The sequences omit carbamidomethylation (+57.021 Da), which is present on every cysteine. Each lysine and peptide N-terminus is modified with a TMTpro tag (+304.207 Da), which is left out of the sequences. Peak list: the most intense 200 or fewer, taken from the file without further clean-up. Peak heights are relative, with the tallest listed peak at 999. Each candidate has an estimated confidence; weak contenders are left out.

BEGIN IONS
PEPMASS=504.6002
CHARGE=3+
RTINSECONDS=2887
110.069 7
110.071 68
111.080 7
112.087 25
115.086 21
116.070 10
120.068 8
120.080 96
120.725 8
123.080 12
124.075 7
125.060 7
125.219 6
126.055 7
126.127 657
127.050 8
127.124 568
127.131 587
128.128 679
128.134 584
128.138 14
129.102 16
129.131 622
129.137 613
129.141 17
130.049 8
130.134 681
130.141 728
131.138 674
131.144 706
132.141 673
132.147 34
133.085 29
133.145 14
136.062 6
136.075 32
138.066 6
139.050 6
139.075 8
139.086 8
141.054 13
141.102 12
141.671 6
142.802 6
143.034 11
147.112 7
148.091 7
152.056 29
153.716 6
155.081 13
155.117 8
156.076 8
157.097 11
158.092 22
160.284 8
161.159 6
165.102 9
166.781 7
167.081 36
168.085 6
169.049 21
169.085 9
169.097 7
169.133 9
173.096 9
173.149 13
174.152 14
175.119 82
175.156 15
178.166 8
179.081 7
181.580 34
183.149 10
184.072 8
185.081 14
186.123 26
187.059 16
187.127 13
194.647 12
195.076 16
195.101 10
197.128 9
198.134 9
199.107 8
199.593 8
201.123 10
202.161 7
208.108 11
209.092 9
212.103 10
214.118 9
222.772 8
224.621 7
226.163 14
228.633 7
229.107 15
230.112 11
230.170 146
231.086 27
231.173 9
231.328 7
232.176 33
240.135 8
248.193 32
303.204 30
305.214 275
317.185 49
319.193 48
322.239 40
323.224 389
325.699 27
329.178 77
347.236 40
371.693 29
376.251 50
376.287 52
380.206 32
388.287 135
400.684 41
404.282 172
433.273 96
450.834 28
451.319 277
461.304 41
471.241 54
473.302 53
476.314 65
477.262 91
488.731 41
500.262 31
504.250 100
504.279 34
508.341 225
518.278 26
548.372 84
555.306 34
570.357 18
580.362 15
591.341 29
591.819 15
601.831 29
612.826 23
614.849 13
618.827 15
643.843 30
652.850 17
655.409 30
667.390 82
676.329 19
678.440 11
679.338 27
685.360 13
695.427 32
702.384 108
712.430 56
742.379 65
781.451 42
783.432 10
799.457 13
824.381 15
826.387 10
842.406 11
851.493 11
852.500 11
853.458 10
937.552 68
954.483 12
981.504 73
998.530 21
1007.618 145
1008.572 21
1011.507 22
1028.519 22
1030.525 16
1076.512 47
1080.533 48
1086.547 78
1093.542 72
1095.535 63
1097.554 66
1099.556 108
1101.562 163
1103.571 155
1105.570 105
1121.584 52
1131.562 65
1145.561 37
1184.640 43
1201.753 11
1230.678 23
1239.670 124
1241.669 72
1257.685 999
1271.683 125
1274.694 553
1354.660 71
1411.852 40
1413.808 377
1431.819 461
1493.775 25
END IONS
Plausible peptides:
#1 GDRS[+79.9663]GFGK (0.90)
Mods: phosphorylation on S4
Calculated monoisotopic mass: 1510.7790 Da
Explained intensity: 54%
Cleavages seen: 6 of 7
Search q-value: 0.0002
Protein match: ATP-dependent RNA helicase DDX3X (Ddx3x, Q62167)
Taxon: Mus musculus
Residues whose order the peaks leave open: G1-D2
Marked peaks: y1+ at 451.319; y1++ at 226.163; y2+ at 508.341; y3+ at 655.409; y4+ at 712.430; b2+ at 477.262; b3++ at 317.185; b4++ at 400.684; y5-H3PO4+ at 781.451; y6-H3PO4+ at 937.552; b4-H3PO4+ at 702.384; b5-H3PO4++ at 380.206; imm. R-NH3 at 112.087; imm. F at 120.080; whole tag at 305.214; reporter at 126.127; reporter at 127.124; reporter at 127.131; reporter at 128.128; reporter at 128.134; reporter at 128.138; reporter at 129.131; reporter at 129.137; reporter at 129.141; reporter at 130.134; reporter at 130.141; reporter at 131.138; reporter at 131.144; reporter at 132.141; reporter at 132.147; reporter at 133.145

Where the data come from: Sample origin: Mus musculus. Sample details: material: chondrocytes; extract: phosphopeptide enriched (Fe-NTA); fraction: 11. For digestion, trypsin was used. For these measurements the instrument was Orbitrap Fusion Lumos.